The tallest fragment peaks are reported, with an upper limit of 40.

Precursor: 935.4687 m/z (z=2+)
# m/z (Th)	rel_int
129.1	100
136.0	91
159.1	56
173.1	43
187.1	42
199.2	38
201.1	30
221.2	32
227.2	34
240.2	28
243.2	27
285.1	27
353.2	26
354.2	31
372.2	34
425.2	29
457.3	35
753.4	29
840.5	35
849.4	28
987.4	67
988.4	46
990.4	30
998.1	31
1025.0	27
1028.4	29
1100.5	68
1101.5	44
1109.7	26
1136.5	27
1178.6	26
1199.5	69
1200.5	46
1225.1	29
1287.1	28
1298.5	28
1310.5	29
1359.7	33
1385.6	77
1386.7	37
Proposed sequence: LGNSLWVIFNWDSYR (near certain, 99%)
Calculated monoisotopic mass: 1868.9210 Da | Mass error: +1.0 ppm | Explained intensity: 52% | Bonds covered: 8 of 14 | Measured neutral mass: 1868.923 Da
Fragment annotation: 136.0 is imm(Y) | 159.1 is imm(W) | 285.1 is b3 | 354.2 is b4-18 | 372.2 is b4 | 425.2 is y3 | 457.3 is a5 | 753.4 is b7-17 | 840.5 is y6 | 987.4 is y7 | 988.4 is y7 isotope | 1100.5 is y8 | 1101.5 is y8 isotope | 1199.5 is y9 | 1200.5 is y9 isotope | 1385.6 is y10 | 1386.7 is y10 isotope

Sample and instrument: The peptides come from proteins digested with trypsin. Run on Orbitrap Fusion, fragmented with HCD. Fragment masses are of low resolution, good to about 0.5 m/z.